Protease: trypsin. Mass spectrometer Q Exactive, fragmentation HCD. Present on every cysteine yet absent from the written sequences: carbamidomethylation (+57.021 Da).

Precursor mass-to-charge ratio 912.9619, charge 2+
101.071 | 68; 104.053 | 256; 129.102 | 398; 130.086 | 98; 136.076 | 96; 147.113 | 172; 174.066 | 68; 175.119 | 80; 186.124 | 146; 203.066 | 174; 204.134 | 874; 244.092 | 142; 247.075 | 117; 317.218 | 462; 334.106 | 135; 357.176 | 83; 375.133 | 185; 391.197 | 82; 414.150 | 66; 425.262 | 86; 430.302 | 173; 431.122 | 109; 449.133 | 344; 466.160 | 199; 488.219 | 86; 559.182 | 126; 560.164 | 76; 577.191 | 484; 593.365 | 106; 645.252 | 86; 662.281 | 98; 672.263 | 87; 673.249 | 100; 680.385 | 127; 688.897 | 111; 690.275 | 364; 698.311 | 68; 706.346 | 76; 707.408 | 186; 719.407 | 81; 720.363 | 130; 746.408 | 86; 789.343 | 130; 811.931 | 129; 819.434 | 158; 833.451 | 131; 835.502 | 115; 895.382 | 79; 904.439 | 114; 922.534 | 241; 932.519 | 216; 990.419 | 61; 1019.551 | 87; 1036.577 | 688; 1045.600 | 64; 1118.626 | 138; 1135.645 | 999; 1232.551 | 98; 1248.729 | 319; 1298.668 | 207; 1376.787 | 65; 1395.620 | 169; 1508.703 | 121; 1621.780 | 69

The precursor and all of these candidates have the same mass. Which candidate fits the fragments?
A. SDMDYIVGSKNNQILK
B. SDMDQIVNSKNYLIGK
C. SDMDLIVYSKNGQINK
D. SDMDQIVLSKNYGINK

Choice B, SDMDQIVNSKNYLIGK. Looking at matched b and y ions, we get 8 for A, 27 for B, 8 for C and 14 for D.

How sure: 99%
Peak identities: 101.071 is Q immonium; 104.053 is M immonium; 129.102 is y1-H2O; 130.086 is y1-NH3; 136.076 is Y immonium; 147.113 is y1; 186.124 is y2-H2O; 203.066 is b2; 204.134 is y2; 244.092 is internal DQ; 247.075 is internal DM; 317.218 is y3; 334.106 is b3; 357.176 is internal DQI; 375.133 is internal MDQ; 391.197 is internal NYL; 430.302 is y4; 431.122 is b4-H2O; 449.133 is b4; 488.219 is internal MDQI; 559.182 is b5-H2O; 560.164 is b5-NH3; 577.191 is b5; 593.365 is y5; 662.281 is a6; 672.263 is b6-H2O; 673.249 is b6-NH3; 680.385 is y12-NH3++; 688.897 is y12++; 690.275 is b6; 698.311 is b12++; 707.408 is y6; 746.408 is y13++; 789.343 is b7; 811.931 is y14++; 835.502 is y7; 904.439 is parent-NH3++; 922.534 is y8; 990.419 is b9; 1019.551 is y9-NH3; 1036.577 is y9; 1118.626 is y10-NH3; 1135.645 is y10; 1232.551 is b11; 1248.729 is y11; 1376.787 is y12; 1395.620 is b12; 1508.703 is b13; 1621.780 is b14